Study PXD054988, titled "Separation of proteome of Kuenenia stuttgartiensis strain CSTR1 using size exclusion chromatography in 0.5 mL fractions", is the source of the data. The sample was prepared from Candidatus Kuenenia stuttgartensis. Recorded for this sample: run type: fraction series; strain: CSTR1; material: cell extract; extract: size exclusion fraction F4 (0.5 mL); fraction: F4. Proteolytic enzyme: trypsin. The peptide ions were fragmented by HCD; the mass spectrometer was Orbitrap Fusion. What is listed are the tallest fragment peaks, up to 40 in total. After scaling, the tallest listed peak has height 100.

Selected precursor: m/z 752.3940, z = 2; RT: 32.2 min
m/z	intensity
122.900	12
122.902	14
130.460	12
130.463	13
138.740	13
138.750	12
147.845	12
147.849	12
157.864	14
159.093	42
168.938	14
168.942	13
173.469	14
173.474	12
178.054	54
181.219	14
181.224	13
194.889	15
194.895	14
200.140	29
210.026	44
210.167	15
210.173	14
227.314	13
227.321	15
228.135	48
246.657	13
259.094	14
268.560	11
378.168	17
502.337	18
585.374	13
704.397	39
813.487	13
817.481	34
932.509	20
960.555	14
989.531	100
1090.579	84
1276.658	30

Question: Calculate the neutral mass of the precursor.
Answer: Taking the proton mass 1.00728 off the m/z and then multiplying by 2 gives 1502.773 Da.

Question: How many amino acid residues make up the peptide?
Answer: It has 13 residues.

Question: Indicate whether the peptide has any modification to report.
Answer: No modification to report.

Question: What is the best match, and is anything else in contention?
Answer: LNWTGDISDILTR (confident)

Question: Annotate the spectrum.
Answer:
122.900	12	?
122.902	14	?
130.460	12	?
130.463	13	?
138.740	13	?
138.750	12	?
147.845	12	?
147.849	12	?
157.864	14	?
159.093	42	imm(W)
168.938	14	?
168.942	13	?
173.469	14	?
173.474	12	?
178.054	54	?
181.219	14	?
181.224	13	?
194.889	15	?
194.895	14	?
200.140	29	a2
210.026	44	?
210.167	15	?
210.173	14	?
227.314	13	?
227.321	15	?
228.135	48	b2
246.657	13	?
259.094	14	?
268.560	11	?
378.168	17	?
502.337	18	y4
585.374	13	?
704.397	39	y6
813.487	13	?
817.481	34	y7
932.509	20	y8
960.555	14	?
989.531	100	y9
1090.579	84	y10
1276.658	30	y11

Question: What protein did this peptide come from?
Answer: Protein HflC (KSMBR1_2413, Q1PW92, Kuenenia stuttgartiensis), residues 67 to 79 (other genes whose proteins hold it: 1).

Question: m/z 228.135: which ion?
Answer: m/z: 228.135 | Ion: b2 | Description: the first 2 residues (LN), charge 1+

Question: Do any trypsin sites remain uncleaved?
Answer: None were missed.

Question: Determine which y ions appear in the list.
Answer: y4, y6, y7, y8, y9, y10 and y11.